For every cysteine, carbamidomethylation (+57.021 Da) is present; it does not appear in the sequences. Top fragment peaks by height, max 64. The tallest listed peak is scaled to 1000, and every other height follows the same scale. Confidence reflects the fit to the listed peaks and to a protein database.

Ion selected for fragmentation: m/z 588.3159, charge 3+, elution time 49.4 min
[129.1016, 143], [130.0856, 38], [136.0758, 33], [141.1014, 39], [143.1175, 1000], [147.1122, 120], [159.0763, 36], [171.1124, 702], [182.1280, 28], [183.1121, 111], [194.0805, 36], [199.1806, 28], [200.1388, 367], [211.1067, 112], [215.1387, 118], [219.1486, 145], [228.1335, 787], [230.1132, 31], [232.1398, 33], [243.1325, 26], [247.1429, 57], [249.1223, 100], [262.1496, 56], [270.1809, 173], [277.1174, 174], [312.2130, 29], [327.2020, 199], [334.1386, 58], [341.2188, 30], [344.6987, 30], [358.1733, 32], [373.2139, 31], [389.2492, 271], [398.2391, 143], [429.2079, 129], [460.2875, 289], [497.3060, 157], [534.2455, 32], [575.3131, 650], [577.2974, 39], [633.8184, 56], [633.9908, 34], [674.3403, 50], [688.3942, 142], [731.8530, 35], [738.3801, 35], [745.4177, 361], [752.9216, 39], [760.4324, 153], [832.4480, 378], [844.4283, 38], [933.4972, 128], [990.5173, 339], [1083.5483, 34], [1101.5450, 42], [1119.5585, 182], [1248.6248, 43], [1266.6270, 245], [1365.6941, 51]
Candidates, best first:
* AVVQVFEGTSGIDAK[GG]K [very high]
PTMs: a diglycine remnant of ubiquitin on K15; Monoisotopic mass: 1761.9261 Da; Matched intensity: 87%; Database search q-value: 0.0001; From protein: V-type proton ATPase subunit B, brain isoform (Atp6v1b2, P62814); Location: 94-109; Taxon: Mus musculus; Measured neutral mass: 1761.926 Da; Order not fixed by the main ion series: A1-V2
Ion assignments:
[129.1016, 143] y1-H2O, [130.0856, 38] y1-NH3, [136.0758, 33] ?, [141.1014, 39] ?, [143.1175, 1000] a2, [147.1122, 120] y1, [159.0763, 36] GT internal, [171.1124, 702] b2, [182.1280, 28] ?, [183.1121, 111] ?, [194.0805, 36] ?, [199.1806, 28] ?, [200.1388, 367] VQ-CO internal, [211.1067, 112] ?, [215.1387, 118] ?, [219.1486, 145] VF-CO internal, [228.1335, 787] VQ internal, [230.1132, 31] ?, [232.1398, 33] ?, [243.1325, 26] ?, [247.1429, 57] VF internal, [249.1223, 100] FE-CO internal, [262.1496, 56] ?, [270.1809, 173] b3, [277.1174, 174] FE internal, [312.2130, 29] ?, [327.2020, 199] VVQ internal, [334.1386, 58] FEG internal, [341.2188, 30] ?, [344.6987, 30] y5 2+, [358.1733, 32] ?, [373.2139, 31] y6 2+, [389.2492, 271] y2, [398.2391, 143] b4, [429.2079, 129] DAK[GG] internal, [460.2875, 289] y3, [497.3060, 157] b5, [534.2455, 32] ?, [575.3131, 650] y4, [577.2974, 39] ?, [633.8184, 56] y11 2+, [633.9908, 34] ?, [674.3403, 50] y12-H2O 2+, [688.3942, 142] y5, [731.8530, 35] ?, [738.3801, 35] y13-H2O 2+, [745.4177, 361] y6, [752.9216, 39] ?, [760.4324, 153] ?, [832.4480, 378] y7, [844.4283, 38] ?, [933.4972, 128] y8, [990.5173, 339] y9, [1083.5483, 34] ?, [1101.5450, 42] y10-H2O, [1119.5585, 182] y10, [1248.6248, 43] y11-H2O, [1266.6270, 245] y11, [1365.6941, 51] y12

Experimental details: Sample: Mus musculus. Sample details: material: macrophages; treatment: lipopolysaccharide; extract: K-ε-GG ubiquitin remnant peptide enrichment. The enzyme used for digestion was trypsin. Mass spectrometer: Q Exactive. Fragmentation method: HCD.